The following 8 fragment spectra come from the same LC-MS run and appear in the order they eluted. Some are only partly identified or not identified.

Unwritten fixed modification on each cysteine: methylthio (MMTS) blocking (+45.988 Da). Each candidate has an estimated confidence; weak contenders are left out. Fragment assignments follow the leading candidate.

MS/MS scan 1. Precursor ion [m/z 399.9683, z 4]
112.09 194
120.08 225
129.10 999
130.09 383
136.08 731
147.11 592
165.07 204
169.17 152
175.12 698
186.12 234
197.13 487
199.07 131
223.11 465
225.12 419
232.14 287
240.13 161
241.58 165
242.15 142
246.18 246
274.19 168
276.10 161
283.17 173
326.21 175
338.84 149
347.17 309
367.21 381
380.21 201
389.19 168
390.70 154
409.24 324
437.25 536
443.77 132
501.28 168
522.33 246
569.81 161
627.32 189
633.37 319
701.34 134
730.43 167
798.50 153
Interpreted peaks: imm R-NH3 = 112.09, imm Y = 136.08, y1+ = 175.12, y2+ = 274.19, y9+++ = 380.21, y3+ = 437.25, y7++ = 443.77, y8++ = 501.28, y9++ = 569.81, y10++ = 627.32, y5+ = 633.37, y6+ = 730.43
Possible sequences:
#1 KNVDHDRPPVYVR at M+2	99%

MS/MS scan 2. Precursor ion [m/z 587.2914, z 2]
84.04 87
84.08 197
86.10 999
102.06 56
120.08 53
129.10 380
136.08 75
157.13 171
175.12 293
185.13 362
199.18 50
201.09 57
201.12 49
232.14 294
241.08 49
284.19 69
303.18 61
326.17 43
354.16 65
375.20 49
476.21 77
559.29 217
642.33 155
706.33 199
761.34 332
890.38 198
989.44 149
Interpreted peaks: imm E-H2O = 84.04, imm L/I = 86.10, imm E = 102.06, a2+ = 157.13, y1+ = 175.12, b2+ = 185.13, y2+ = 232.14, b3+ = 284.19, y4+ = 476.21, y7+ = 761.34, y8+ = 890.38, y9+ = 989.44
Possible sequences:
#1 IAVEGLDEN[Deamidated]GR	98%

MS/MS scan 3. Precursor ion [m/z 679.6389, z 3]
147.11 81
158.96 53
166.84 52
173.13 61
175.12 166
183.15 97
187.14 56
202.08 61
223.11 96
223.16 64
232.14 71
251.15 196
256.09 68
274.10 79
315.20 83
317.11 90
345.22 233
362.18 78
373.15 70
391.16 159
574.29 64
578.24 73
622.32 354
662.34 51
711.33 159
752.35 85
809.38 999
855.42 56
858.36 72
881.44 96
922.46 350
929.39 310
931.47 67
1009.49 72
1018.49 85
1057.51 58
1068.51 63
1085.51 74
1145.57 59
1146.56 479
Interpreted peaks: y1+ = 147.11, a2+ = 223.16, b2+ = 251.15, b3-H2O+ = 362.18, b9++ = 578.24, y6+ = 711.33, y8+ = 881.44, y9+ = 1009.49
Possible sequences:
#1 HLEPHTCYQAVYENASK at M+1	90%

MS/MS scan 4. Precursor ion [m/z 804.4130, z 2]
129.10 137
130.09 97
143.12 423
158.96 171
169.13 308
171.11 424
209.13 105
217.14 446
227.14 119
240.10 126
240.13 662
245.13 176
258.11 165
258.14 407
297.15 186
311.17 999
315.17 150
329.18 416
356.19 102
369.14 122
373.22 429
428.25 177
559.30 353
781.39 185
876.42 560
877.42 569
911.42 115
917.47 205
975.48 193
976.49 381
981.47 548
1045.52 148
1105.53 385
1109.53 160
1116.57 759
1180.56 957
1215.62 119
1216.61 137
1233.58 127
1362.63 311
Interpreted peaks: y1-NH3+ = 130.09, b7+ = 877.42, b8+ = 976.49, b9+ = 1105.53, y9+ = 1116.57, b10+ = 1233.58
Possible sequences:
#1 YLVDRDDVEQNLK at M+1	70%

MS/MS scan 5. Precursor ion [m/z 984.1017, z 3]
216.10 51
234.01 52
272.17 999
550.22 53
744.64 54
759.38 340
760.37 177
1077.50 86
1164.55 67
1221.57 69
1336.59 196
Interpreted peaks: b2+ = 216.10, y2+ = 272.17, y6+ = 759.38, y10+ = 1077.50, y11+ = 1164.55, y12+ = 1221.57, y13+ = 1336.59
Possible sequences:
#1 NTPVNGQGNANM[Oxidation]NANVN[Deamidated]GSGGGFPFQDPR at M+2	85%

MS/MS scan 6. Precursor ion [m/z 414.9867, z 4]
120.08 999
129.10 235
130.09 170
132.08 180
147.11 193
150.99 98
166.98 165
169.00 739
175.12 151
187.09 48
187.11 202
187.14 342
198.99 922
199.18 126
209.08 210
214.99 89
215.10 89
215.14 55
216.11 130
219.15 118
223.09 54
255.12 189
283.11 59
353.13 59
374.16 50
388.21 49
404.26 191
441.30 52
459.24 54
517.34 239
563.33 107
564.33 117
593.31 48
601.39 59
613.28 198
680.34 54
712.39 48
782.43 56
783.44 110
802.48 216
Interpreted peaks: imm F = 120.08, y1+ = 175.12, b3+ = 388.21, y3+ = 404.26, b4+ = 459.24, y4+ = 517.34, y7+ = 802.48
Possible sequences:
#1 LHHAFFVGDILTKR at M+3	85%

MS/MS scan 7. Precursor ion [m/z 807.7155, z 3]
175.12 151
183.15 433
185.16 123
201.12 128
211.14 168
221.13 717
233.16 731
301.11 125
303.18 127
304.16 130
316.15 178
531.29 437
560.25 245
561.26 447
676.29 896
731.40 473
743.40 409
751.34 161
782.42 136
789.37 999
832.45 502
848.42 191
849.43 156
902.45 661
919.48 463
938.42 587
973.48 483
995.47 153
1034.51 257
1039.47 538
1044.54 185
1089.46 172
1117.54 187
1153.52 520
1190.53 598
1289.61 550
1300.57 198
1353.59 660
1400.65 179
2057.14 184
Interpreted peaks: y1+ = 175.12, int. AND = 301.11, y2+ = 303.18, y4+ = 561.26, y5+ = 676.29, y6+ = 789.37, y7+ = 902.45, y8+ = 973.48, y9+ = 1044.54
Possible sequences:
#1 AKESLEASEMANDAALLDEEQR at M+1	90%

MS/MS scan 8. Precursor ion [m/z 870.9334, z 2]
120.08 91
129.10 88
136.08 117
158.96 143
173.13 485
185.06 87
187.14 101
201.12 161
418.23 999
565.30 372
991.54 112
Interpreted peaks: imm F = 120.08, y1-H2O+ = 129.10, a2+ = 173.13, b2+ = 201.12, y4+ = 418.23, y5+ = 565.30, y9+ = 991.54
Possible sequences:
#1 SIENSSMALELFPSSK at M+1	90%

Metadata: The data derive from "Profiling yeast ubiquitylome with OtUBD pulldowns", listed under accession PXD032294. Organism(s): Saccharomyces cerevisiae. Proteins were cut into peptides with trypsin. Measurements were performed with Q Exactive as the instrument.